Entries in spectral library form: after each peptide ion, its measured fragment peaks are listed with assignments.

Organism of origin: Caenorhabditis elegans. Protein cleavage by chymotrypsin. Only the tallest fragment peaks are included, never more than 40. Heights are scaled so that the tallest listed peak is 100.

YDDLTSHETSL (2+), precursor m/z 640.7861
120.081 5
129.102 24
132.102 11 y1
136.076 100 Y immonium
173.129 11
201.124 17 y2-H2O
207.113 7
215.139 5 LT internal
219.134 13 y2
225.098 10 SH internal
233.092 21
251.103 30 a2
267.109 14 HE internal
269.161 5
279.098 21 b2
300.193 4
326.147 8 TSH internal
354.141 10 SHE internal
394.125 35 b3
437.178 6
455.189 13 TSHE internal
536.247 5
538.227 5
554.257 6
556.237 7
568.276 6 y5-H2O
586.284 15 y5
655.308 5 y6-H2O
669.286 5
673.317 7 y6
683.301 14
756.352 5 y7-H2O
774.362 8 y7
784.350 6
798.330 9
853.368 6
899.372 5
961.390 7 b8
1002.473 8 y9
1117.503 6 y10
Confidence: 99%